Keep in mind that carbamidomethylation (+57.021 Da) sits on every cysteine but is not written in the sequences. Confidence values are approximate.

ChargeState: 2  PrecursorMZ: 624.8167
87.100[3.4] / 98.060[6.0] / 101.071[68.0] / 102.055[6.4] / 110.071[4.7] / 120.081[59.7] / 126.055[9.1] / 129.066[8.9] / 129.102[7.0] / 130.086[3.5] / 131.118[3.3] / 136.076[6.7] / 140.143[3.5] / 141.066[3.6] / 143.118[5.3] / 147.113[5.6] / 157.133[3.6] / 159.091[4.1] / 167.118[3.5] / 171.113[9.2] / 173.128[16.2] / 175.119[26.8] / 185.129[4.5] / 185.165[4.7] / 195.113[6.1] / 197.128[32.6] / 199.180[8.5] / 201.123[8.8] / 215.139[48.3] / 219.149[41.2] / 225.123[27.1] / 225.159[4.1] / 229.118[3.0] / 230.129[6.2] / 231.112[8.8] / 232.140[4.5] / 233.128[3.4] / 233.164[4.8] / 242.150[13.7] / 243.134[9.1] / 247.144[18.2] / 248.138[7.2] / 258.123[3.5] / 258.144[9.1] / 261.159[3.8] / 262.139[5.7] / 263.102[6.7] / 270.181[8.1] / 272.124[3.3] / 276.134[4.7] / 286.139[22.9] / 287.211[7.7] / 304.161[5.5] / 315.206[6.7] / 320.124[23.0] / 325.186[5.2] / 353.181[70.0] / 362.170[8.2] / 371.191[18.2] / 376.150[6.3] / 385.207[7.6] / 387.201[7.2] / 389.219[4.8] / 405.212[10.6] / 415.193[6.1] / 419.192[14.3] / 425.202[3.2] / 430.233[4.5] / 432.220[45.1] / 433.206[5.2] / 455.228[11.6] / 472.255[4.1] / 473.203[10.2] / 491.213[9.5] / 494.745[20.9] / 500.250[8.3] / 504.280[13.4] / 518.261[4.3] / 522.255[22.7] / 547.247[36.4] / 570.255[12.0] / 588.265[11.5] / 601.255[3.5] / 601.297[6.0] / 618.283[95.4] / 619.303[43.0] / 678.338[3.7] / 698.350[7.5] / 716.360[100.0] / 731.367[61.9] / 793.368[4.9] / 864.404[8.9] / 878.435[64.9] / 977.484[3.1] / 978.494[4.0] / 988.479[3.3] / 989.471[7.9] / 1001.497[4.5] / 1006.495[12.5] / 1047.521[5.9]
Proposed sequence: ELQFLADQER 99%
Elemental formula: C54H85N15O19 | Monoisotopic mass: 1247.6146 Da | Intensity explained: 52% | Order not fixed by the main ion series: E1-L2
Assigned peaks:
* 101.071 = immonium Q
* 102.055 = a1
* 120.081 = immonium F
* 157.133 = int(LA-CO)
* 175.119 = y1
* 185.129 = int(LA)
* 215.139 = a2
* 225.123 = b2-H2O
* 233.164 = int(FL-CO)
* 242.150 = int(LQ)
* 243.134 = b2
* 248.138 = int(QF-CO)
* 261.159 = int(FL)
* 276.134 = int(QF)
* 304.161 = y2
* 353.181 = b3-H2O
* 371.191 = b3
* 389.219 = int(LQF)
* 415.193 = y3-NH3
* 432.220 = y3
* 494.745 = y8-H2O++
* 500.250 = b4-H2O
* 518.261 = b4
* 547.247 = y4
* 601.255 = y5-NH3
* 618.283 = y5
* 731.367 = y6
* 878.435 = y7
* 988.479 = y8-H2O
* 989.471 = y8-NH3
* 1006.495 = y8

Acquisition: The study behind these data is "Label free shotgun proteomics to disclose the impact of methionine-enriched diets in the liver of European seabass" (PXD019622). Derived from Dicentrarchus labrax. Sample details: material: liver; time: 85 days of feeding. Digest: trypsin. Instrument used: Q Exactive.